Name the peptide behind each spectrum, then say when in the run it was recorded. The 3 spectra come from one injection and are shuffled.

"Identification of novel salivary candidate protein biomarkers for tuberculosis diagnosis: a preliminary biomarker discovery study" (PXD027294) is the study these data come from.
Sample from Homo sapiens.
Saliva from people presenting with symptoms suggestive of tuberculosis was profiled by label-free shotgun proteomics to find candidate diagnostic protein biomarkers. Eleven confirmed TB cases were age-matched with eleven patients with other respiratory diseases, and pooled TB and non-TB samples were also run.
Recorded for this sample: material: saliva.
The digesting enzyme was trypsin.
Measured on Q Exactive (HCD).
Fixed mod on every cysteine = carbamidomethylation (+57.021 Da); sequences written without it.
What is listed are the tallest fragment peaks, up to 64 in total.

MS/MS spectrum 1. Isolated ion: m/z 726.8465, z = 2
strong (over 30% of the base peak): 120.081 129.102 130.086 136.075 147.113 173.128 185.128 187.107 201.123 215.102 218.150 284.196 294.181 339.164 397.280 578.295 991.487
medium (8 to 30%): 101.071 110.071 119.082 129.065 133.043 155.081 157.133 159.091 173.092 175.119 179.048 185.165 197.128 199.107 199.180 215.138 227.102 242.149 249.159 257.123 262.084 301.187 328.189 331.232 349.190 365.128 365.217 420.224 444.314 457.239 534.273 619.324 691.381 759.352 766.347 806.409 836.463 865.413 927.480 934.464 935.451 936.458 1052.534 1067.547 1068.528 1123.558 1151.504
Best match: SLTCGGADIGTAMAK
Estimated confidence: high
Annotated peaks:
147.11  y1 +K
218.15  y2 +A
349.19  y3 +M
420.22  y4 +A
578.30  y6 +GT
691.38  y7 +I
806.41  y8 +D
934.46  y10 +GA
991.49  y11 +G
201.12  b2 +SL
129.10  y1-H2O
130.09  y1-NH3
173.13  a2
133.04  immonium C(cam)
RT (min): 37.6

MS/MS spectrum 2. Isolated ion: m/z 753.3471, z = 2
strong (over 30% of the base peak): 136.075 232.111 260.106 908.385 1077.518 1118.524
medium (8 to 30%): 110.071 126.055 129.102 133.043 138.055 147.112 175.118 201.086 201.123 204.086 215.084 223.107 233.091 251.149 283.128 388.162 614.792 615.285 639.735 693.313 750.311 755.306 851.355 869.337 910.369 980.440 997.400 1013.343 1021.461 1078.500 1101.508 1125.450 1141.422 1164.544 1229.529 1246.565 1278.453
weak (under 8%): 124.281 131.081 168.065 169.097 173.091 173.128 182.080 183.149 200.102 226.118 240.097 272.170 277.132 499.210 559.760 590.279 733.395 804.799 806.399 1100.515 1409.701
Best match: CVQPLGTCSSGSPR
Estimated confidence: high
Annotated peaks:
175.12  y1 +R
272.17  y2 +P
590.28  y6
750.31  y7 +C
851.36  y8 +T
908.39  y9 +G
1021.46  y10 +L
1118.52  y11 +P
559.76  y11 2+
1246.57  y12 +Q
260.11  b2 +CV
388.16  b3 +Q
1100.52  y11-H2O
1101.51  y11-NH3
1229.53  y12-NH3
614.79  y12-H2O 2+
615.29  y12-NH3 2+
133.04  a1
232.11  a2
226.12  internal QP
RT (min): 23.5

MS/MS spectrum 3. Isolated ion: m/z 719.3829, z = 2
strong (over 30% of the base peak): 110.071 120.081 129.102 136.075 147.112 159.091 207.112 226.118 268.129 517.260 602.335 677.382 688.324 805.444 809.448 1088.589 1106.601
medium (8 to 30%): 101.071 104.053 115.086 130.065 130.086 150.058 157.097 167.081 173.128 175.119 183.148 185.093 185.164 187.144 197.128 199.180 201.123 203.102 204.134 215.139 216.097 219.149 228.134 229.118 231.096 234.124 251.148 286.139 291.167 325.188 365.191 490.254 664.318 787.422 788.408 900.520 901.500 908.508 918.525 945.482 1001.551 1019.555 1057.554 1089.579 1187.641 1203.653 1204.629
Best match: SFPSTLQTGTGTLK
Estimated confidence: high
Annotated peaks:
147.11  y1 +K
677.38  y7
805.44  y8 +Q
918.53  y9 +L
1106.60  y11 +ST
1203.65  y12 +P
602.34  y12 2+
129.10  y1-H2O
130.09  y1-NH3
787.42  y8-H2O
788.41  y8-NH3
900.52  y9-H2O
901.50  y9-NH3
1001.55  y10-H2O
1088.59  y11-H2O
1089.58  y11-NH3
207.11  a2
216.10  internal GTG
268.13  internal PST-H2O
286.14  internal PST
101.07  immonium Q
120.08  immonium F
RT (min): 45.0